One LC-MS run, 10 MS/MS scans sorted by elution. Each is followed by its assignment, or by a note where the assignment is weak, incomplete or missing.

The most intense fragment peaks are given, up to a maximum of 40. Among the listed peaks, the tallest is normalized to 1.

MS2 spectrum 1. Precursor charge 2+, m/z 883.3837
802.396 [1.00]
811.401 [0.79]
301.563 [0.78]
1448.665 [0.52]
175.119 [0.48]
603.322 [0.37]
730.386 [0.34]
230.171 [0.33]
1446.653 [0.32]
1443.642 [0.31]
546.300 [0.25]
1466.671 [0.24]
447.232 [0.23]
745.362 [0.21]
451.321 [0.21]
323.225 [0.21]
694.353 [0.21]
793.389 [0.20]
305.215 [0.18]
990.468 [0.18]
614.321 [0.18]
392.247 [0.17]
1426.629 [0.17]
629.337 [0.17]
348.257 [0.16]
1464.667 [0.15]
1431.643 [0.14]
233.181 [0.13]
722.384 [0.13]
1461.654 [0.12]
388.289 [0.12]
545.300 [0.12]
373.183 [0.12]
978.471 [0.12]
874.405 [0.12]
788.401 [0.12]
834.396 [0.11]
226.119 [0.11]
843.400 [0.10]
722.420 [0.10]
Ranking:
#1 [+304.2071]-SHS[+79.9663]M[+15.9949]ETM[+15.9949]VGSQR - weak
#2 [+304.2071]-SH[+15.9949]S[+79.9663]METM[+15.9949]VGSQR - very weak
#3 [+304.2071]-SHSM[+15.9949]ET[+79.9663]M[+15.9949]VGSQR - very weak
These differ only in where the modification sits.
Protein match: Rap1 GTPase-activating protein 2 (Rap1gap2, Q5SVL6)
Observed mass: 1764.753 Da
Interpreted peaks (top candidate): 175.119 -> y1, 305.215 -> whole tag, 373.183 -> y3-NH3, 392.247 -> b1, 447.232 -> y4, 546.300 -> y5, 629.337 -> y6-CH4SO, 730.386 -> y7-CH4SO, 745.362 -> b4-H3PO4, 834.396 -> precursor-H3PO4²⁺, 874.405 -> b5-H3PO4

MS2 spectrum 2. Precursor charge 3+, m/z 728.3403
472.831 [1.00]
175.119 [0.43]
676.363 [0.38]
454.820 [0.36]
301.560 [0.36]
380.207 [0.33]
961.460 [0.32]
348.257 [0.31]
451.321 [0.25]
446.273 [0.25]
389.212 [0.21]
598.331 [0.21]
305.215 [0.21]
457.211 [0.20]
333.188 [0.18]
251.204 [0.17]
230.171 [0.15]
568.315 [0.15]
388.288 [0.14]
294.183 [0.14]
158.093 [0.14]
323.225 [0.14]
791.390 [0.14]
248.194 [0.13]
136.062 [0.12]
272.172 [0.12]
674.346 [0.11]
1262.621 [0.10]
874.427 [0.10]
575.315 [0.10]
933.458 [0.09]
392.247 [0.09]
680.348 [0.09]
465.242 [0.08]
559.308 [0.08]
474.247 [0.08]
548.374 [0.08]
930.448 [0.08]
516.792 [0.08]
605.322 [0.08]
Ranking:
#1 [+304.2071]-RGS[+79.9663]GDTSISM[+15.9949]DTEASIR - moderate
#2 [+304.2071]-RGSGDT[+79.9663]SISM[+15.9949]DTEASIR - very weak
#3 [+304.2071]-RGSGDTS[+79.9663]ISM[+15.9949]DTEASIR - very weak
These differ only in where the modification sits.
Protein match: Leucine-rich repeat flightless-interacting protein 1 (Lrrfip1, Q3UZ39)
Observed mass: 2181.999 Da
Interpreted peaks (top candidate): 158.093 -> y1-NH3, 175.119 -> y1, 294.183 -> b3-H3PO4²⁺, 305.215 -> whole tag, 380.207 -> b5-H3PO4²⁺, 446.273 -> y4, 474.247 -> b7-H3PO4²⁺, 575.315 -> y5, 676.363 -> y6, 791.390 -> y7, 874.427 -> y8-CH4SO, 961.460 -> y9-CH4SO, 1262.621 -> y12-CH4SO

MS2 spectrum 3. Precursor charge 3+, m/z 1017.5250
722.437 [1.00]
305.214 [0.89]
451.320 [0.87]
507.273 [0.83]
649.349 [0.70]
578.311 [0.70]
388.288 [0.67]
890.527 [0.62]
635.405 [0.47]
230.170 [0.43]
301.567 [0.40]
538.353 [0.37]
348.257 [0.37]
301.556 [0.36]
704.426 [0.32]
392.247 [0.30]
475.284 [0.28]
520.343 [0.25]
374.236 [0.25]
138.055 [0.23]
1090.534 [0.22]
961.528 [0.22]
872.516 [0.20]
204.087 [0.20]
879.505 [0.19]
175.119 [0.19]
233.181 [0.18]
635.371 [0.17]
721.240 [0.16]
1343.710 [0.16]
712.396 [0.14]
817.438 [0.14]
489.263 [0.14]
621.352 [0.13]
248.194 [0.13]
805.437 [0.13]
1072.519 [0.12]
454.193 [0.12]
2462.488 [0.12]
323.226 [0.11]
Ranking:
#1 [+304.2071]-SDAAPAASDSK[+304.2071]PSS[+79.9663]AEPAPSSK[+304.2071] - weak
#2 [+304.2071]-SDAAPAASDSK[+304.2071]PS[+79.9663]SAEPAPSSK[+304.2071] - weak
These differ only in where the modification sits.
Protein match: Brain acid soluble protein 1 (Basp1, Q91XV3)
Observed mass: 3049.553 Da
Interpreted peaks (top candidate): 305.214 -> whole tag, 392.247 -> b1, 451.320 -> y1, 489.263 -> b2-H2O, 507.273 -> b2, 520.343 -> y2-H2O, 538.353 -> y2, 578.311 -> b3, 621.352 -> a4, 635.371 -> int. DSK[+304.2071], 649.349 -> b4, 704.426 -> y4-H2O, 722.437 -> y4, 805.437 -> b11²⁺, 817.438 -> b6, 872.516 -> y6-H2O, 890.527 -> y6, 1072.519 -> b9-H2O, 1090.534 -> b9, 1343.710 -> y11-H3PO4

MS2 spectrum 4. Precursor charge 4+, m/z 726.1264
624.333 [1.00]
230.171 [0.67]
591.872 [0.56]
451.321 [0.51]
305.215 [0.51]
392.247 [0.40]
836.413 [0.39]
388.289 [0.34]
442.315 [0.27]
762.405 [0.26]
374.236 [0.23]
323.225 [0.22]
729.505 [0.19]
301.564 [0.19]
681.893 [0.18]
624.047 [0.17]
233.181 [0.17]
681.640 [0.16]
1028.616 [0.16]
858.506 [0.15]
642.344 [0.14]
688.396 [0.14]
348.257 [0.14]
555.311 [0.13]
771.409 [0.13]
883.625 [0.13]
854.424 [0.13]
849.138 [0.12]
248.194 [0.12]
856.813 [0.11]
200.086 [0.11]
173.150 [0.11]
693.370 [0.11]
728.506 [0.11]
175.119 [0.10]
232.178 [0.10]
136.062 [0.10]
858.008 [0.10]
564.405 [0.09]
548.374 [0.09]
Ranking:
#1 [+304.2071]-SYS[+79.9663]PDGK[+304.2071]ES[+79.9663]PSDK[+304.2071]K[+304.2071] - weak
#2 [+304.2071]-SYSPDGK[+304.2071]ES[+79.9663]PS[+79.9663]DK[+304.2071]K[+304.2071] - very weak
These differ only in where the modification sits.
Observed mass: 2900.476 Da
Interpreted peaks (top candidate): 305.215 -> whole tag, 392.247 -> b1, 442.315 -> y2²⁺, 451.321 -> y1, 555.311 -> b2, 591.872 -> y5²⁺, 624.333 -> b3-H3PO4, 836.413 -> b5-H3PO4, 883.625 -> y2

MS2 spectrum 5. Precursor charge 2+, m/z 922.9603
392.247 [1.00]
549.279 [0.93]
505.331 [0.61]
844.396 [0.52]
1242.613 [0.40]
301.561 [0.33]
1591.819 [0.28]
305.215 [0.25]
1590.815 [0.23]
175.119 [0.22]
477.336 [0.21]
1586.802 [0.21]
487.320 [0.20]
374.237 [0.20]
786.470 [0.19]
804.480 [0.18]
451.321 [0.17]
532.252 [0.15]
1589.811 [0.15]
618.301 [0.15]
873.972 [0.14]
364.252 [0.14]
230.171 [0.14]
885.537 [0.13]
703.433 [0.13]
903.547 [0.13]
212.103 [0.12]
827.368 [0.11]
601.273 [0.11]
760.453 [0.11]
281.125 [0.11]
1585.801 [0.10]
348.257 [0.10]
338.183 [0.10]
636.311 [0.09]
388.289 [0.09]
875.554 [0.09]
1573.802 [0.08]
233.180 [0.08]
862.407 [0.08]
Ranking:
#1 [+304.2071]-SLPTTVPES[+79.9663]PNYR - very strong
Mass error: +1.0 ppm
Explained intensity: 69%
Protein match: La-related protein 1 (Larp1, Q6ZQ58)
Observed mass: 1843.906 Da
Interpreted peaks: 175.119 -> y1, 212.103 -> int. PN, 305.215 -> whole tag, 338.183 -> y2, 364.252 -> a1, 392.247 -> b1, 477.336 -> a2, 487.320 -> b2-H2O, 505.331 -> b2, 532.252 -> y4-NH3, 549.279 -> y4, 618.301 -> y5-H3PO4, 703.433 -> b4, 786.470 -> b5-H2O, 804.480 -> b5, 844.396 -> y7-H3PO4, 873.972 -> precursor-H3PO4²⁺, 875.554 -> a6, 885.537 -> b6-H2O, 903.547 -> b6, 1242.613 -> y11-H3PO4

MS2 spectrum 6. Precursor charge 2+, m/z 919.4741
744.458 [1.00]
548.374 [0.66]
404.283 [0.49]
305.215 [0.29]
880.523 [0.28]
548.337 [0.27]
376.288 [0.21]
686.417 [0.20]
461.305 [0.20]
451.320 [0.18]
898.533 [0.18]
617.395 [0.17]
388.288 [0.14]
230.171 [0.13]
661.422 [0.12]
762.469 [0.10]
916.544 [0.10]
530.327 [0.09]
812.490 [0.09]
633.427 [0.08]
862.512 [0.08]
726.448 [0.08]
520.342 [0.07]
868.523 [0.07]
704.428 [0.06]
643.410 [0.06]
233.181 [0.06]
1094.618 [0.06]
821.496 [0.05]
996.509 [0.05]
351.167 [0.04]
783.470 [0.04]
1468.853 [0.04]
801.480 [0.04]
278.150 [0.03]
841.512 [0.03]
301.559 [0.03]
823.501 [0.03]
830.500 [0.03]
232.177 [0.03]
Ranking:
#1 [+304.2071]-VGSLT[+79.9663]PPSS[+79.9663]PK[+304.2071] - strong
Mass error: +2.8 ppm
Explained intensity: 71%
Protein match: AP2-associated protein kinase 1 (Aak1, Q3UHJ0)
Observed mass: 1836.934 Da
Interpreted peaks: 305.215 -> whole tag, 376.288 -> a1, 404.283 -> b1, 451.320 -> y1, 461.305 -> b2, 520.342 -> a3, 530.327 -> b3-H2O, 548.337 -> b3, 548.374 -> y2, 617.395 -> y3-H3PO4, 633.427 -> a4, 643.410 -> b4-H2O, 661.422 -> b4, 704.428 -> y4-H3PO4, 744.458 -> b5-H3PO4, 801.480 -> y5-H3PO4, 841.512 -> b6-H3PO4, 898.533 -> y6-H3PO4, 996.509 -> y6

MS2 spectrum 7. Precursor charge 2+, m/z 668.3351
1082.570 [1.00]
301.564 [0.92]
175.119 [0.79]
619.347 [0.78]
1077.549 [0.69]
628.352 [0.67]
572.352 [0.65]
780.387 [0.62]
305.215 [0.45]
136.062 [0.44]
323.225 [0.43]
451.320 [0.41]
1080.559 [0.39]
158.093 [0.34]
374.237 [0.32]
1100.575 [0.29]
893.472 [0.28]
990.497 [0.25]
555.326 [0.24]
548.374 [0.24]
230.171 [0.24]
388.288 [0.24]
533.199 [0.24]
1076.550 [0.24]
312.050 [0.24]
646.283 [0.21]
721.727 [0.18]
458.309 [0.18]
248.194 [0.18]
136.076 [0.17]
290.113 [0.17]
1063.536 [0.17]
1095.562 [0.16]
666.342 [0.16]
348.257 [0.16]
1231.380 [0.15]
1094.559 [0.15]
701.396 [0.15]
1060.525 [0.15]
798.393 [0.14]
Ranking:
#1 [+304.2071]-S[+79.9663]YENLLGR - very strong
Mass error: +0.0 ppm
Explained intensity: 35%
Protein match: Apical junction component 1 homolog (Ajm1, A2AJA9)
Observed mass: 1334.656 Da
Interpreted peaks: 136.076 -> immonium Y, 158.093 -> y1-NH3, 175.119 -> y1, 305.215 -> whole tag, 458.309 -> y4, 555.326 -> y5-NH3, 572.352 -> y5, 619.347 -> precursor-H3PO4²⁺, 666.342 -> b3-H3PO4, 701.396 -> y6, 780.387 -> b4-H3PO4, 893.472 -> b5-H3PO4

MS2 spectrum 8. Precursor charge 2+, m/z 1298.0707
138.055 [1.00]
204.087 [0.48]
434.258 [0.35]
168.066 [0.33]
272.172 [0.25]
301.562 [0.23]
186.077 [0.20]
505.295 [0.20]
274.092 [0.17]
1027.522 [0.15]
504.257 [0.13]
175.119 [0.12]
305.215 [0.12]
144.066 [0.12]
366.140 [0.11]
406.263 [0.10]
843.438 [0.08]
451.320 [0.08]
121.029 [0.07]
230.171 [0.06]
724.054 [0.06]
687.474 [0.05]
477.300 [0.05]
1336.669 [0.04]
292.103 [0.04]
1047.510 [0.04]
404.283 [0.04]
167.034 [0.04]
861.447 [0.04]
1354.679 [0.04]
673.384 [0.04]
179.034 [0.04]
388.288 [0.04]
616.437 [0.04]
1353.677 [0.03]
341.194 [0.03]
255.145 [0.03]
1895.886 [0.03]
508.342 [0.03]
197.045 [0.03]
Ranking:
#1 [+304.2071]-EAPAGGSGDGLSS[+79.9663]PSPLEYS[+79.9663]PR - weak
#2 [+304.2071]-EAPAGGS[+79.9663]GDGLSSPSPLEYS[+79.9663]PR - very weak
#3 [+304.2071]-EAPAGGSGDGLS[+79.9663]SPSPLEYS[+79.9663]PR - very weak
These differ only in where the modification sits.
Protein match: Rootletin (Crocc, Q8CJ40)
Observed mass: 2594.127 Da
Interpreted peaks (top candidate): 175.119 -> y1, 255.145 -> y2-NH3, 272.172 -> y2, 305.215 -> whole tag, 341.194 -> y3-H3PO4, 406.263 -> a1, 434.258 -> b1, 477.300 -> a2, 504.257 -> y4-H3PO4, 505.295 -> b2, 673.384 -> b4, 843.438 -> y7-H3PO4, 1027.522 -> y9-H3PO4

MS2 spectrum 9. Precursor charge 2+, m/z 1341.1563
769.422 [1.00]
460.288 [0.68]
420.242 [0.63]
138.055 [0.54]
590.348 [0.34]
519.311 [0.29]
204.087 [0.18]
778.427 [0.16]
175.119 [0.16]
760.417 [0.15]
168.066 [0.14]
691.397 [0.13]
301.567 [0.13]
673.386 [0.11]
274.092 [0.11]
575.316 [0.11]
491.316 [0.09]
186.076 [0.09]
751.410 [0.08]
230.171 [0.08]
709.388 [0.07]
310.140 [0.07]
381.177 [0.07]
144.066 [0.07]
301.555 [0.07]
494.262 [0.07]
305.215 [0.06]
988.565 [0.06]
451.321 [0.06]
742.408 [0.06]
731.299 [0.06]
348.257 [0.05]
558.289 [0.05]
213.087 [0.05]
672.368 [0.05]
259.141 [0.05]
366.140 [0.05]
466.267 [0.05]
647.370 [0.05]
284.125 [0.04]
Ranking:
#1 [+304.2071]-DVATSPIS[+79.9663]PTENNTTPPDALTR - weak
#2 [+304.2071]-DVATSPISPTENNTT[+79.9663]PPDALTR - weak
#3 [+304.2071]-DVATSPISPT[+79.9663]ENNTTPPDALTR - very weak
These differ only in where the modification sits.
Protein match: Serine/threonine-protein kinase PAK 1 (Pak1, O88643)
Observed mass: 2680.298 Da
Interpreted peaks (top candidate): 175.119 -> y1, 213.087 -> int. PD, 259.141 -> y2-NH3, 284.125 -> int. PDA, 305.215 -> whole tag, 310.140 -> int. PPD, 381.177 -> int. PPDA, 420.242 -> b1, 460.288 -> y4, 491.316 -> a2, 494.262 -> int. PPDAL, 519.311 -> b2, 558.289 -> y5-NH3, 575.316 -> y5, 590.348 -> b3, 672.368 -> y6, 673.386 -> b4-H2O, 691.397 -> b4, 751.410 -> y7-H2O, 760.417 -> b5-H2O, 769.422 -> y7, 778.427 -> b5, 988.565 -> b7

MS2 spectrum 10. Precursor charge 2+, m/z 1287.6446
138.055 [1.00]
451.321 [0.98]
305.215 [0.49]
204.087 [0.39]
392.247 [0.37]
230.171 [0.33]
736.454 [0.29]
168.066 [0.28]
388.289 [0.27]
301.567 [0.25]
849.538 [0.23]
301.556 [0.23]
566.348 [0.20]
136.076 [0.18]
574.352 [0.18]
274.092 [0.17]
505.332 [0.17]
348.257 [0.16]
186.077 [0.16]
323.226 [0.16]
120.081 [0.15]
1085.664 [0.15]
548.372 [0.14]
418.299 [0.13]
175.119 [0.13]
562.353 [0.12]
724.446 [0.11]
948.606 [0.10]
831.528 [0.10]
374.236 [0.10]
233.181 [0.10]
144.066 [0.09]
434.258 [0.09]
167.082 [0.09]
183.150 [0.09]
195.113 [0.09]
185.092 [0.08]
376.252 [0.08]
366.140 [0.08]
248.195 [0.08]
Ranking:
#1 [+304.2071]-SLS[+79.9663]TS[+79.9663]GESLYHVLGLDK[+304.2071] - very weak
#2 [+304.2071]-SLS[+79.9663]TSGESLY[+79.9663]HVLGLDK[+304.2071] - very weak
#3 [+304.2071]-SLS[+79.9663]T[+79.9663]SGESLYHVLGLDK[+304.2071] - very weak
#4 [+304.2071]-SLS[+79.9663]TSGES[+79.9663]LYHVLGLDK[+304.2071] - very weak
These differ only in where the modification sits.
Protein match: DnaJ homolog subfamily C member 5 (Dnajc5, P60904)
Observed mass: 2573.275 Da
Interpreted peaks (top candidate): 136.076 -> immonium Y, 305.215 -> whole tag, 392.247 -> b1, 451.321 -> y1, 505.332 -> b2, 566.348 -> y2, 574.352 -> b3-H3PO4, 736.454 -> y4, 831.528 -> y5-H2O, 849.538 -> y5, 948.606 -> y6, 1085.664 -> y7

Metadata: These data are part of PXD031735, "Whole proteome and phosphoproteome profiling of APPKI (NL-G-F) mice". The sample comes from Mus musculus. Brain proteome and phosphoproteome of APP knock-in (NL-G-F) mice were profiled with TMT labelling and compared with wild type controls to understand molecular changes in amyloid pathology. Digestion protease: trypsin. Run on Q Exactive HF, fragmented with HCD.